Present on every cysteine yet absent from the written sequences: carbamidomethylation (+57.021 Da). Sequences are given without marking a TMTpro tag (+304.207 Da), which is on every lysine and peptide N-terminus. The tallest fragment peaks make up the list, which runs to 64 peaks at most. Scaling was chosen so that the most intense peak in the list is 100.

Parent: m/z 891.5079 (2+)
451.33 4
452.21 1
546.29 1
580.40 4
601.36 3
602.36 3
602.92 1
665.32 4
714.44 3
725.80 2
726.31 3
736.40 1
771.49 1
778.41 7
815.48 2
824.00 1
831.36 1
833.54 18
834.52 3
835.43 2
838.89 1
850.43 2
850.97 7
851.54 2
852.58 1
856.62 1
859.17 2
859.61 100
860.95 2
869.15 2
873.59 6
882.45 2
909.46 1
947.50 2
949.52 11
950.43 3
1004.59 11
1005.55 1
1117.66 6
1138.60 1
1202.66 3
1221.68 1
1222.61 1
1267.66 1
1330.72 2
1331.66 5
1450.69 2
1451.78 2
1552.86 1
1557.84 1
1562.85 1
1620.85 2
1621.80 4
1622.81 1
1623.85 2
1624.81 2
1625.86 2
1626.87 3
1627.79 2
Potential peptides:
- M[+15.9949]NVIGNPGVEK, secure
Mods: oxidation on M1 | Theoretical neutral mass: 1781.0003 Da | Error: +0.6 ppm | Matched intensity: 32% | Cleavages seen: 7 of 10 | Organism: Streptomyces formicae
Annotated peaks:
451.33  y1
580.40  y2
833.54  y5
947.50  y6
1004.59  y7
1117.66  y8
1330.72  y10
665.32  b3
778.41  b4
835.43  b5
949.52  b6
1202.66  b9
1331.66  b10
882.45  p-H2O 2+
834.52  y5 M+1
950.43  b6 M+1
1005.55  y7 M+1

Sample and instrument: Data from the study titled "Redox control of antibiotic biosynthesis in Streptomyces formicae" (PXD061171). This sample is of Streptomyces formicae origin. Conditions of this sample: material: whole-cell biomass; medium: SFM agar; time: 5 days growth. Digestion enzyme: trypsin. MS2 spectra: CID, acquired on Orbitrap Eclipse. Fragment m/z values are accurate only to about 0.5.